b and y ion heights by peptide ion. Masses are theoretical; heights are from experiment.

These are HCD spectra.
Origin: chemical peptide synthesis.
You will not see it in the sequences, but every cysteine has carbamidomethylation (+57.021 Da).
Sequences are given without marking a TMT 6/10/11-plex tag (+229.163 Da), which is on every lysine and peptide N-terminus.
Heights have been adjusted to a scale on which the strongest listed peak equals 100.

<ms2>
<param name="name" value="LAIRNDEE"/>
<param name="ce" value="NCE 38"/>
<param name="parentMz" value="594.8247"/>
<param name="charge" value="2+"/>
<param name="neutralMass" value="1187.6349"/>
<moz>148.06 342.24 343.25 399.26 414.29 456.78 521.30 527.38 662.27 775.36 846.40</moz>
<ab>8.0 13.0 14.0 8.0 21.0 100.0 18.0 26.0 3.0 4.0 18.0</ab>
<label>"y1" "b4^2" "b1" "b5^2" "b2" "b6^2" "b7^2" "b3" "y5" "y6" "y7"</label>
</ms2>

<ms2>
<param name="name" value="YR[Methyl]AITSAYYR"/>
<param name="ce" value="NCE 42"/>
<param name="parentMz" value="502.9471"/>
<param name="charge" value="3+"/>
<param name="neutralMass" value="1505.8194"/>
<moz>175.12 282.18 317.70 338.18 374.24 393.23 424.76 468.28 501.25 503.80 572.28 585.33 659.31 666.86 760.36 873.45 935.55 944.48 1006.59</moz>
<ab>100.0 16.0 9.0 12.0 5.0 25.0 5.0 45.0 22.0 41.0 22.0 10.0 40.0 9.0 52.0 18.0 6.0 19.0 12.0</ab>
<label>"y1" "b2^2" "b3^2" "y2" "b4^2" "b1" "b5^2" "b6^2" "y3" "b7^2" "y4" "b8^2" "y5" "b9^2" "y6" "y7" "b6" "y8" "b7"</label>
</ms2>

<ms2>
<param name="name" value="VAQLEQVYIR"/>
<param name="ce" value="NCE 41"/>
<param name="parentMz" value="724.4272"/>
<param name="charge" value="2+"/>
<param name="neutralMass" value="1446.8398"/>
<moz>175.12 288.20 329.24 400.28 451.27 528.33 550.33 641.42 678.39 770.46 807.44 898.52 920.52 997.59 1048.58 1119.62 1160.65</moz>
<ab>100.0 14.0 61.0 40.0 14.0 89.0 8.0 50.0 27.0 61.0 11.0 60.0 12.0 18.0 8.0 41.0 4.0</ab>
<label>"y1" "y2" "b1" "b2" "y3" "b3" "y4" "b4" "y5" "b5" "y6" "b6" "y7" "b7" "y8" "y9" "b8"</label>
</ms2>

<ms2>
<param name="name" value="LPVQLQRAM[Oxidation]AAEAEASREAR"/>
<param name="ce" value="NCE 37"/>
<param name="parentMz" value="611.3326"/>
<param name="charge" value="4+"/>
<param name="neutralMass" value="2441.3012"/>
<moz>175.12 246.16 266.15 309.67 343.25 345.19 375.20 409.71 440.31 445.23 460.22 509.75 532.84 539.38 545.27 568.36 580.79 641.88 654.30 667.43 677.40 689.37 689.82 690.04 700.69 712.92 733.06 756.74 777.44 812.96 877.48 908.58</moz>
<ab>42.7 100.0 2.1 2.1 88.5 81.2 7.3 2.1 2.1 71.9 2.1 3.1 10.4 27.1 10.4 5.2 36.5 7.3 3.1 24.0 10.4 2.1 5.2 6.2 30.2 7.3 14.6 4.2 13.5 6.2 7.3 3.1</ab>
<label>"y1" "y2" "y4^2" "y5^2" "b1" "y6^2" "y3" "y7^2" "b2" "y8^2" "y13^3" "y9^2" "b7^2" "b3" "y10^2" "b8^2" "y11^2" "b9^2" "y12^2" "b4" "b10^2" "y6" "y13^2" "b17^3" "y19^3" "b11^2" "b18^3" "b19^3" "b12^2" "b13^2" "b14^2" "b6"</label>
</ms2>

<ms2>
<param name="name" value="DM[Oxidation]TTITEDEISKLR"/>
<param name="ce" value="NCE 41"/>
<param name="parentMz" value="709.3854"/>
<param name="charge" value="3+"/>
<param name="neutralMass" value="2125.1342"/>
<moz>175.12 288.20 345.20 366.75 423.29 487.81 492.23 545.33 593.28 609.85 645.46 660.37 694.33 716.91 732.49 767.44 807.41 817.96 845.58 908.46 974.62 1152.53 1218.69 1319.74 1432.82 1533.87</moz>
<ab>71.0 11.0 49.0 5.0 41.0 100.0 3.0 29.0 5.0 11.0 8.0 22.0 15.0 18.0 26.0 77.0 4.0 19.0 14.0 3.0 19.0 4.0 18.0 39.0 9.0 5.0</ab>
<label>"y1" "y2" "b1" "y4^2" "y5^2" "y6^2" "b2" "y7^2" "b3" "y8^2" "y3" "y9^2" "b4" "y10^2" "y4" "y11^2" "b5" "y12^2" "y5" "b6" "y6" "b8" "y8" "y9" "y10" "y11"</label>
</ms2>

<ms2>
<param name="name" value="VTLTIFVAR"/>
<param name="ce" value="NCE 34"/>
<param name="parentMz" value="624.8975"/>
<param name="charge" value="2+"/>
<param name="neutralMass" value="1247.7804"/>
<moz>175.12 246.16 329.24 345.22 430.29 543.37 605.38 644.42 706.42 757.50 819.51 904.57 920.56 1003.64 1074.68</moz>
<ab>100.0 9.0 52.0 6.0 26.0 18.0 6.0 58.0 14.0 86.0 25.0 72.0 87.0 23.0 15.0</ab>
<label>"y1" "y2" "b1" "y3" "b2" "b3" "y5" "b4" "y6" "b5" "y7" "b6" "y8" "b7" "b8"</label>
</ms2>

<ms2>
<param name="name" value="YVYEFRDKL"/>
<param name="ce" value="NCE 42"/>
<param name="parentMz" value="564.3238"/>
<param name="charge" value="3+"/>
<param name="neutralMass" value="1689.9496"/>
<moz>132.10 380.75 393.23 454.28 489.36 492.30 544.29 600.33 601.81 604.39 649.87 655.37 784.41 931.48 1199.66</moz>
<ab>4.0 3.0 78.0 82.0 50.0 100.0 8.0 10.0 12.0 39.0 12.0 56.0 62.0 7.0 4.0</ab>
<label>"y1" "y4^2" "b1" "y5^2" "y2" "b2" "b6^2" "y7^2" "b7^2" "y3" "y8^2" "b3" "b4" "b5" "y7"</label>
</ms2>

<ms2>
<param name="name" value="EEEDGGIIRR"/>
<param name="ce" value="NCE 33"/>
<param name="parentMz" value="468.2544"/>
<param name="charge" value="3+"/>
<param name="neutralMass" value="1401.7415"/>
<moz>175.12 331.22 336.22 359.21 393.73 444.30 458.25 488.26 614.82 617.30 732.32 789.35 846.37</moz>
<ab>17.0 3.0 100.0 2.0 14.0 5.0 6.0 12.0 14.0 12.0 39.0 3.0 12.0</ab>
<label>"y1" "y2" "y6^2" "b1" "y7^2" "y3" "y8^2" "b2" "b9^2" "b3" "b4" "b5" "b6"</label>
</ms2>

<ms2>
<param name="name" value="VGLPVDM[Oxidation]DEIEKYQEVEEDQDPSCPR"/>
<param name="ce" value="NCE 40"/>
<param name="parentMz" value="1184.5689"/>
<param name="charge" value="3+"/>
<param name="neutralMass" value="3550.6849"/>
<moz>175.12 272.17 329.24 386.26 432.20 499.34 519.23 596.40 616.29 695.47 810.49 859.37 974.40 1103.44 1232.48 1331.55</moz>
<ab>3.0 7.0 14.0 35.0 2.0 28.0 1.0 2.0 100.0 4.0 9.0 8.0 2.0 2.0 2.0 2.0</ab>
<label>"y1" "y2" "b1" "b2" "y3" "b3" "y4" "b4" "y5" "b5" "b6" "y7" "y8" "y9" "y10" "y11"</label>
</ms2>

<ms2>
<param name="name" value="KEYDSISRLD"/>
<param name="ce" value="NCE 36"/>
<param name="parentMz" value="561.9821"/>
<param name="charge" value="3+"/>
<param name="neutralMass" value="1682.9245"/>
<moz>134.04 202.12 247.13 294.22 358.74 440.27 490.26 497.78 541.30 597.84 603.35 641.36 690.38 805.41 968.47 1097.51</moz>
<ab>5.0 5.0 11.0 7.0 28.0 7.0 17.0 100.0 58.0 35.0 5.0 35.0 85.0 19.0 15.0 14.0</ab>
<label>"y1" "y3^2" "y2" "b1^2" "b2^2" "b3^2" "y4" "b4^2" "b5^2" "b6^2" "y5" "b7^2" "y6" "y7" "y8" "y9"</label>
</ms2>

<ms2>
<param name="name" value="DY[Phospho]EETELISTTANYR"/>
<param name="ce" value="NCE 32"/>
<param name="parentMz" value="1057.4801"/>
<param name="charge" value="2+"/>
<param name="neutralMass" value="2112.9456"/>
<moz>175.12 338.18 345.20 523.26 624.31 717.27 725.36 812.39 846.31 925.47 947.36 1038.56 1076.40 1167.60 1189.49 1268.65 1302.57</moz>
<ab>72.0 26.0 82.0 29.0 24.0 40.0 19.0 100.0 52.0 45.0 22.0 74.0 78.0 21.0 88.0 56.0 87.0</ab>
<label>"y1" "y2" "b1" "y4" "y5" "b3" "y6" "y7" "b4" "y8" "b5" "y9" "b6" "y10" "b7" "y11" "b8"</label>
</ms2>

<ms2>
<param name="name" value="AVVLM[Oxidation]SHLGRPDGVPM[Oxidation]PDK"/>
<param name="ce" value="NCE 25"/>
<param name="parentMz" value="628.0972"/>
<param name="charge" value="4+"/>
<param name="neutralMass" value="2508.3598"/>
<moz>294.68 376.28 416.73 559.98 588.36 592.33 641.34 707.37 832.44 839.47</moz>
<ab>16.7 16.7 100.0 16.7 83.3 8.3 58.3 8.3 8.3 100.0</ab>
<label>"y3^2" "y1" "y5^2" "b14^3" "y3" "b15^3" "b16^3" "y11^2" "y5" "b14^2"</label>
</ms2>

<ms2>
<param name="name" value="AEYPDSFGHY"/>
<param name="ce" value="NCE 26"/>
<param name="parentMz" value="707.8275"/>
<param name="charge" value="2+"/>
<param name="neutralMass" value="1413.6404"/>
<moz>301.21 319.14 376.16 430.25 523.23 593.31 610.26 617.29 805.39 822.34 892.42 985.41 1039.49 1096.51 1114.45</moz>
<ab>3.0 30.0 16.0 8.0 5.0 19.0 19.0 72.0 38.0 7.0 19.0 4.0 25.0 100.0 2.0</ab>
<label>"b1" "y2" "y3" "b2" "y4" "b3" "y5" "b9^2" "b5" "y7" "b6" "y8" "b7" "b8" "y9"</label>
</ms2>

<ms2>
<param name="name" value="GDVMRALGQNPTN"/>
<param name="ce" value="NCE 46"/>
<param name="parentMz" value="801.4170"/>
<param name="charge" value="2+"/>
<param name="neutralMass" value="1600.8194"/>
<moz>133.06 234.11 287.19 331.16 402.22 486.78 501.29 515.29 579.32 632.33 636.34 788.43 1029.57 1157.63 1200.62 1271.67</moz>
<ab>17.0 33.0 13.0 23.0 100.0 3.0 66.0 7.0 9.0 32.0 15.0 6.0 5.0 3.0 4.0 3.0</ab>
<label>"y1" "y2" "b1" "y3" "b2" "b7^2" "b3" "b8^2" "b9^2" "b4" "b10^2" "b5" "b8" "b9" "y11" "b10"</label>
</ms2>